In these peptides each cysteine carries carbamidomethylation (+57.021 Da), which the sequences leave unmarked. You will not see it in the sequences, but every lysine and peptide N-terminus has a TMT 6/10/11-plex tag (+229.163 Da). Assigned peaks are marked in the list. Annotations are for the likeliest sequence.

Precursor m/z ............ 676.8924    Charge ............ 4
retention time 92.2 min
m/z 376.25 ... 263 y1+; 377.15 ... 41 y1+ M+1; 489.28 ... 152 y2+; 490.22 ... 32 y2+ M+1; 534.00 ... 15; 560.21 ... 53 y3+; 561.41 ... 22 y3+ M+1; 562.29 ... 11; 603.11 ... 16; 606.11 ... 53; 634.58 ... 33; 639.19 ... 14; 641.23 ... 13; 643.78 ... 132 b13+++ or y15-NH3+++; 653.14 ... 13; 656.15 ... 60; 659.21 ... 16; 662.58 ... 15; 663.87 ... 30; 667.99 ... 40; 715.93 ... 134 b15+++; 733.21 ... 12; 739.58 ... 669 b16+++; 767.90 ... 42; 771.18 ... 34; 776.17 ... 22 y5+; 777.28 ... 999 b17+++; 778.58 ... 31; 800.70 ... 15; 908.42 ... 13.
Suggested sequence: KTAHSFEQVLTDITDAIK
Posterior probability: 90%
Could also be: none
Modifications: only the fixed ones
Molecular formula: C113[13C]12H205N26[15N]3O36
Theoretical neutral mass: 2703.5416 Da
Intensity explained: 84%
Backbone bonds with an ion: 4 of 17
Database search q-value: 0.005
Protein match: Serine/threonine-protein kinase DCLK1 (Dclk1, Q9JLM8)
Organism: Mus musculus
Neutral mass: 2703.540 Da

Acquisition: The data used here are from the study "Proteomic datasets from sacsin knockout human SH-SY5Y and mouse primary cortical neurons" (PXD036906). organism=Mus musculus. Protease: trypsin. The fragments were produced by CID. Fragments were measured at unit resolution, so match them within 0.5 m/z.